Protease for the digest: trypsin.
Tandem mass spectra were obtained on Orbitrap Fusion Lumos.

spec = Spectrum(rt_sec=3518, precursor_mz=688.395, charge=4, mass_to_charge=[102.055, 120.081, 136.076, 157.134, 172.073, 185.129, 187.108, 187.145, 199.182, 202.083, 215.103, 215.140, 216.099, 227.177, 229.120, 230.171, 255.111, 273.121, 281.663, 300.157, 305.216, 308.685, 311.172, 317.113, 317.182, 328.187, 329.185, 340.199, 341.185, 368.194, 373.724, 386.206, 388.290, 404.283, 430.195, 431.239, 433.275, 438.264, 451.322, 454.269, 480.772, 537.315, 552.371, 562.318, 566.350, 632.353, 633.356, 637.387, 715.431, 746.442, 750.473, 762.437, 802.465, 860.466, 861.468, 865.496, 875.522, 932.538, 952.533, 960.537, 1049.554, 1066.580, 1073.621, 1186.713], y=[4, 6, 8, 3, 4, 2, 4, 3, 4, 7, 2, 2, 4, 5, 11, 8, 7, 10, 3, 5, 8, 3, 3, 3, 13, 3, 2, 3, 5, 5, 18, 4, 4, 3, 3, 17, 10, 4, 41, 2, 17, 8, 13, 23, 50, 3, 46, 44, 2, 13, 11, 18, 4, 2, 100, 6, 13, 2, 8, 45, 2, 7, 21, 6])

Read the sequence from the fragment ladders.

The precursor at m/z 688.395, charge 4+, has a neutral mass of 2749.551 Da.

y series, reading in from the C-terminus, initial value water plus a proton (19.018):
y1 451.322: +432.304 = K(+304.21)
y2 566.350: +115.028 = D
y3 637.387: +71.037 = A
y4 750.473: +113.086 = L/I
y5 865.496: +115.023 = D
y6 952.533: +87.037 = S
y7 1066.580: +114.047 = N
Subtracting the last y ion from MH+: 1683.98 = unidentified residues

b fragments, read from the N-terminus, starting with one proton (1.007):
b1 433.275: +432.268 = Q with the terminal +304.21
b2 562.318: +129.043 = E
b3 633.356: +71.038 = A
b4 746.442: +113.086 = L/I
b5 861.468: +115.026 = D
b6 960.537: +99.069 = V
b7 1073.621: +113.084 = L/I
b8 1186.713: +113.092 = L/I

Across the two ladders, b 1186.713 to the complement of y 1066.580: 498.27 = unidentified residues

So far the sequence reads [TMTpro]-QEALDVLL<gap 498.27>NSDLADK[TMTpro], with masses in place of the unread parts. I and L are not distinguished.

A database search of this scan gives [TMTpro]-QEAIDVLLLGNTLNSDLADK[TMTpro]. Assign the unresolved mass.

Gap 498.27 -> LGNTL (498.280)
Whole peptide: calculated 2749.536 Da, measured 2749.551.

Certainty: secure, 99%
Interpreted peaks: 102.055 E immonium, 157.134 int. AI-CO, 172.073 int. GN, 185.129 int. AI, 187.108 int. DV-CO, 187.145 int. TL-CO, 199.182 int. LL-CO, 202.083 int. NS, 215.103 int. DV, 215.140 int. TL, 216.099 int. NT, 227.177 int. LL, 229.120 int. ID, 255.111 int. GNT-H2O, 273.121 int. GNT, 300.157 int. AID, 305.216 intact tag, 311.172 int. NTL-H2O, 317.113 int. NSD, 328.187 int. IDV, 329.185 int. NTL, 386.206 int. LGNT, 430.195 int. LNSD, 433.275 b1, 451.322 y1, 562.318 b2, 566.350 y2, 633.356 b3, 637.387 y3, 746.442 b4, 750.473 y4, 861.468 b5, 865.496 y5, 932.538 a6, 952.533 y6, 960.537 b6, 1049.554 y7-NH3, 1066.580 y7, 1073.621 b7, 1186.713 b8